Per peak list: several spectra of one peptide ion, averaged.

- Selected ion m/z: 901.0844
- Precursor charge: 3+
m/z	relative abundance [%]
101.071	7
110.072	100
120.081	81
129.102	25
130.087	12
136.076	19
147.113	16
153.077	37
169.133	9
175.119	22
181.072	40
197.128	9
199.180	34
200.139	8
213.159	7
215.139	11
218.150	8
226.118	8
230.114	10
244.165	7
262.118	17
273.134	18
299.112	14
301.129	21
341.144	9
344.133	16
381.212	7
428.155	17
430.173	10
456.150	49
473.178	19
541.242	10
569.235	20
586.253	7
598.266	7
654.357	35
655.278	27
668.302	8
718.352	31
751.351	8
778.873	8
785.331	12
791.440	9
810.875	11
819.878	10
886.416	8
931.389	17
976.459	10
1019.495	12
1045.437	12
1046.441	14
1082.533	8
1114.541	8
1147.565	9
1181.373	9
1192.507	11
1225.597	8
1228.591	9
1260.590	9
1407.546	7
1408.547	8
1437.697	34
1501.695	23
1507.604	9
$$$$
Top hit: HYEIVFM[Carboxy]VHPDQSEQVPGM[Oxidation]IER (confidence 0.85) / something unlisted (confidence 0.15)
Modifications: carboxylation on M7 and oxidation on M19 | Calculated mass: 2700.2312 Da | Intensity explained: 40% | Organism: Escherichia coli
Labelled peaks: Q immonium (101.071), H immonium (110.072), F immonium (120.081), Y immonium (136.076), y1 (175.119), a2 (273.134), b2 (301.129), int(PDQ) (341.144), b3 (430.173), y6-CH4SO (654.357), y6 (718.352), y13 2+ (751.351), y14-H2O 2+ (810.875), y14 2+ (819.878), y13-CH4SO (1437.697), y13 (1501.695)

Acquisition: This one is from Escherichia coli. The technique used to fragment the peptides was HCD.